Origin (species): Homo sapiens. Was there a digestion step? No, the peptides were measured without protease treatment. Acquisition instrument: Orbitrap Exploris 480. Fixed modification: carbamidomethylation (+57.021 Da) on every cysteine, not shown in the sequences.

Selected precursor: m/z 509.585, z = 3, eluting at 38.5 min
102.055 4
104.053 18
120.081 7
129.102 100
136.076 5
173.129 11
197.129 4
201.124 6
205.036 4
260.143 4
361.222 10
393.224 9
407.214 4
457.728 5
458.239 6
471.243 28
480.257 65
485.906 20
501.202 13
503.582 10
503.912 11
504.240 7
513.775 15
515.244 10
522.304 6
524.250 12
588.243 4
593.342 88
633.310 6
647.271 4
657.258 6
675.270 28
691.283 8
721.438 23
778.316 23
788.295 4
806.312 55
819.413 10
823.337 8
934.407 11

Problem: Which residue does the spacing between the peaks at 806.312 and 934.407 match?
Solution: gap=128.095; residue=lysine (K); residue mass=128.095

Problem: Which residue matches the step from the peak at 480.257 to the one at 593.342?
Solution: Observed difference: 113.085. Matching residue: leucine or isoleucine (L/I). Residue mass: 113.084.

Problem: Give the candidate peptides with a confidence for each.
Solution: DNRDSSMKLSFRA
Reliability: 0.99

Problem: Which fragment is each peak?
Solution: y5 at 593.342; y4 at 480.257; b7 at 806.312; y12^3 at 471.243; b6 at 675.270; y6 at 721.438; a7 at 778.316; immonium M at 104.053; y9^2 at 513.775; b4 at 501.202; b9^2 at 524.250; prec-NH3^3 at 503.912; internal LS-CO at 173.129; b8 at 934.407; b9-H2O^2 at 515.244; prec-H2O^3 at 503.582; y6^2 at 361.222; y3 at 393.224; immonium F at 120.081; b6-H2O at 657.258; internal LS at 201.124; b5 at 588.243; b7-H2O at 788.295; internal MK at 260.143